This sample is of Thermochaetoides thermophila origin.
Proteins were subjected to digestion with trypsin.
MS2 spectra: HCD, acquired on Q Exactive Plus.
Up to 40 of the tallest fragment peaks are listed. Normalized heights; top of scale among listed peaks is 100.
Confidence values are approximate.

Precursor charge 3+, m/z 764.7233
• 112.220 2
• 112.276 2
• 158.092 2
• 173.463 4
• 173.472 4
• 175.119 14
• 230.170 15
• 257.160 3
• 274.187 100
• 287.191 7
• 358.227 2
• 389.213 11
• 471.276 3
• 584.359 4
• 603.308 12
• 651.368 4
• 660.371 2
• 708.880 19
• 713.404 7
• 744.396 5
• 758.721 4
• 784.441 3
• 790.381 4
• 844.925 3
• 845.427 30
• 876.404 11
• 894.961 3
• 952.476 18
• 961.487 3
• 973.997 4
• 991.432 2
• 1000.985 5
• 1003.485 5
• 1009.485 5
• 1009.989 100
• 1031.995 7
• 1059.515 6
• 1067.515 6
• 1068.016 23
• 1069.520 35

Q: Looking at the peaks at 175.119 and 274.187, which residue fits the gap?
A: The separation is 99.068, consistent with valine (V) at residue mass 99.068.

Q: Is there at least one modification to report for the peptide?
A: The answer is yes: a TMT 6/10/11-plex tag on the N-terminus, carbamidomethylation on C7 and a TMT 6/10/11-plex tag on K8.

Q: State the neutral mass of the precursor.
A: The neutral mass is 2291.148 Da, from (m/z − 1.00728) × 3.

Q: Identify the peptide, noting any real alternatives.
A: [TMT6plex]-GPSIEAC[Carbamidomethyl]K[TMT6plex]DASDVDDVR
Conf.: high

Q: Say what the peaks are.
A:
m/z 175.12: y1
m/z 274.19: y2
m/z 389.21: y3
m/z 603.31: y5
m/z 876.40: y8
m/z 991.43: y9
m/z 790.38: y12++
m/z 1003.49: y16++
m/z 287.19: b1
m/z 471.28: b3
m/z 584.36: b4
m/z 713.40: b5
m/z 784.44: b6
m/z 651.37: b8++
m/z 708.88: b9++
m/z 744.40: b10++
m/z 845.43: b12++
m/z 894.96: b13++
m/z 952.48: b14++
m/z 1009.99: b15++
m/z 1059.52: b16++
m/z 158.09: y1-NH3
m/z 257.16: y2-NH3
m/z 1000.99: b15-H2O++
m/z 758.72: parent-H2O+++
m/z 230.17: whole tag

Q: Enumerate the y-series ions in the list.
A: y1, y2, y3, y5, y8, y9, y12 and y16.

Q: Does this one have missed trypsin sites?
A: The sequence shows 1: after K8.

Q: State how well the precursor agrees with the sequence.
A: Expected m/z 764.7229; deviation +0.5 ppm.

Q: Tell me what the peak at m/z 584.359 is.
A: The peak at m/z 584.359 is b4: the first 4 residues (GPSI), charge 1+.